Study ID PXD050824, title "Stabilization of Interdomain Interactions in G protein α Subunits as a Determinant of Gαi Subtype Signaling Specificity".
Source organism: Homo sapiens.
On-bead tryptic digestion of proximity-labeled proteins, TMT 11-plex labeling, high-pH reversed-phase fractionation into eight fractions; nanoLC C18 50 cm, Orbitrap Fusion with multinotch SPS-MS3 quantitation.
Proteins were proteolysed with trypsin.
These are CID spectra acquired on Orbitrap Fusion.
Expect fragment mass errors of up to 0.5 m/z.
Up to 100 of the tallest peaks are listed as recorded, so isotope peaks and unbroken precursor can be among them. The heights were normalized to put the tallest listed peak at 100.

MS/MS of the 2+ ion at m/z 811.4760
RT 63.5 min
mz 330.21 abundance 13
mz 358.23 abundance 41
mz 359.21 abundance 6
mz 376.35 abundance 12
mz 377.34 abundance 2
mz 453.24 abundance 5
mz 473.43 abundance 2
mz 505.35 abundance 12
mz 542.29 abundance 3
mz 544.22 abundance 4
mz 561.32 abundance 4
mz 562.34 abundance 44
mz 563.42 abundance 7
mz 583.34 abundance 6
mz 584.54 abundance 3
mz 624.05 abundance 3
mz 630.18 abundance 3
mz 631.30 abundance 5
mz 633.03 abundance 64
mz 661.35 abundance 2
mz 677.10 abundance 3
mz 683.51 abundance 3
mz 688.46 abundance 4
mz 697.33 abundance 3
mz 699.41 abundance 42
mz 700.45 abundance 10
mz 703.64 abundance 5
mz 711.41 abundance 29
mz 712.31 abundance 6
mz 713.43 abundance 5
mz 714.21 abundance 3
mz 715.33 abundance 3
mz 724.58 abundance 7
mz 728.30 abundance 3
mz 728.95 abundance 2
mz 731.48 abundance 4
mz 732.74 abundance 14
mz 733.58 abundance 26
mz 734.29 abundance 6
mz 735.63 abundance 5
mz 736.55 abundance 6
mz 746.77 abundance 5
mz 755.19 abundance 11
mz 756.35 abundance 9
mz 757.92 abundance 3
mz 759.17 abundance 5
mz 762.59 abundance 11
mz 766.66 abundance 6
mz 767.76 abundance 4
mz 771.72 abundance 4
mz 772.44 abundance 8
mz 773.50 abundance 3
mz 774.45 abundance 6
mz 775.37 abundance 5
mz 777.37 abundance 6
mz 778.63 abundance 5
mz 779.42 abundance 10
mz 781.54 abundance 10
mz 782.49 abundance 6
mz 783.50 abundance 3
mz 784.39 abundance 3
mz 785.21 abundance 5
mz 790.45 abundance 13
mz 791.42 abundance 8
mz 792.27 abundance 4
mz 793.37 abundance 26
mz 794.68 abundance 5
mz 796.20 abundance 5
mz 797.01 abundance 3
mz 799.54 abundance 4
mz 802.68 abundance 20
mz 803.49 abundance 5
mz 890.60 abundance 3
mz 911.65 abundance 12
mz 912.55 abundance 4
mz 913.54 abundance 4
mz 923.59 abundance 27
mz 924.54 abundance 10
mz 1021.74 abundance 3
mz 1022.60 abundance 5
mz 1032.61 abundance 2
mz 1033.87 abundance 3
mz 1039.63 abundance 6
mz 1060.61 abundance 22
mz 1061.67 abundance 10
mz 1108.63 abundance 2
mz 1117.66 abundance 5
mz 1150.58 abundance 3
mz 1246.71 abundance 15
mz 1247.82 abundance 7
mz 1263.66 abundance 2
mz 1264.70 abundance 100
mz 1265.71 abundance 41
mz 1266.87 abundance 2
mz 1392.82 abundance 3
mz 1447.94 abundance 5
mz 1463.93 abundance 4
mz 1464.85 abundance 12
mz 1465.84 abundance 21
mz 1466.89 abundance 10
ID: [TMT6plex]-QPQQVIHGEK[TMT6plex], probability 99%
Modified residues: a TMT 6/10/11-plex tag on the N-terminus and a TMT 6/10/11-plex tag on K10
Calculated monoisotopic mass: 1620.9353 Da
Precursor mass error: +1.3 ppm
Matched intensity: 61%
Bonds covered: 7 of 9
Protein match: Integrin alpha-3 (ITGA3, P26006)
Order taken from the database: P2-Q3, V5-I6
Fragment assignments:
a1: 330.21
b1: 358.23
y1: 376.35
y1 isotope: 377.34
y2: 505.35
y3: 562.34
y3 isotope: 563.42
b3: 583.34
y9++: 633.03
a4: 683.51
y4: 699.41
y4 isotope: 700.45
b4: 711.41
b4 isotope: 712.31
b5-NH3: 793.37
precursor-H2O++: 802.68
y6: 911.65
y6 isotope: 912.55
b6: 923.59
b6 isotope: 924.54
y7-NH3: 1022.60
a7: 1032.61
y7: 1039.63
b7: 1060.61
b7 isotope: 1061.67
b8: 1117.66
b9: 1246.71
b9 isotope: 1247.82
y9: 1264.70
y9 isotope: 1265.71